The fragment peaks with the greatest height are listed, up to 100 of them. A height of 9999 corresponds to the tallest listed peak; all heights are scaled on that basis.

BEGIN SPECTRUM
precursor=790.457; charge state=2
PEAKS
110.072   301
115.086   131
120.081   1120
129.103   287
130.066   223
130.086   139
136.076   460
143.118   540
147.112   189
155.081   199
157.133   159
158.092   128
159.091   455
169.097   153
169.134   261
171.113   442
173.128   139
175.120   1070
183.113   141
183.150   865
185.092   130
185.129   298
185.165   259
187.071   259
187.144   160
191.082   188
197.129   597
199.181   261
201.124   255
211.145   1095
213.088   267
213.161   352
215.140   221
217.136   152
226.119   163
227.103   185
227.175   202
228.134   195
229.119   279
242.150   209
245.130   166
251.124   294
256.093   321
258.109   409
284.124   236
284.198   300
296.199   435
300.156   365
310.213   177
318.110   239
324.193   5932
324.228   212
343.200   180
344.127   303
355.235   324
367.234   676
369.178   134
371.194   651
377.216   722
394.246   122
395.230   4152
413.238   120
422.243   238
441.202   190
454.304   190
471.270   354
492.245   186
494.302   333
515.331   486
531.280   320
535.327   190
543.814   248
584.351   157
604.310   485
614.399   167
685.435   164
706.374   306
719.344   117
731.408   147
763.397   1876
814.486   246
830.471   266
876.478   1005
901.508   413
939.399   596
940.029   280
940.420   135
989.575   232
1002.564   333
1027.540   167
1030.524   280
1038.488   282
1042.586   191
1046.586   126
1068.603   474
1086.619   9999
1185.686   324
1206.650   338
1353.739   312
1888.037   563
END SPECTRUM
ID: [Gln->pyro-Glu]-QVLAVPLIGTLDTTR
Certainty: 0.99
Calculated mass: 1578.8981 Da
Share of listed intensity explained: 67%
Backbone bonds with an ion: 10 of 14
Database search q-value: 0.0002
Protein's organism: Streptomyces rimosus
Observed mass: 1578.899 Da
Order not shown by the fragments: Q1-L3, T10-L11
Annotated peaks: int(AV-CO) at 143.118, int(LA-CO) at 157.133, y1-NH3 at 158.092, int(VP-CO) at 169.134, int(AV) at 171.113, y1 at 175.120, a2 at 183.113, int(PL-CO) at 183.150, int(LA) at 185.129, int(VL-CO) at 185.165, int(TL-CO) at 187.144, int(VP) at 197.129, int(LI-CO) at 199.181, int(LD-CO) at 201.124, int(PL) at 211.145, int(VL) at 213.161, int(TL) at 215.140, int(LI) at 227.175, int(LD) at 229.119, int(VLA) at 284.198, a3 at 296.199, int(VPL) at 310.213, b3 at 324.193, int(PLI) at 324.228, a4 at 367.234, y3 at 377.216, b4 at 395.230, y4 at 492.245, b5 at 494.302, y10(2+) at 543.814, y6 at 706.374, y7 at 763.397, y8 at 876.478, y9 at 989.575, y10-H2O at 1068.603, y10 at 1086.619, y11 at 1185.686

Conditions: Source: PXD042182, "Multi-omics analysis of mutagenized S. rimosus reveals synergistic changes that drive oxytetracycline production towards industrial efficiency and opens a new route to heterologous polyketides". The sample was taken from Streptomyces rimosus subsp. rimosus. The protein sample was treated with trypsin for digestion. MS used: Q Exactive HF. Peaks come from MaxQuant's processed lists, in which most multiply charged fragments are given as 1+.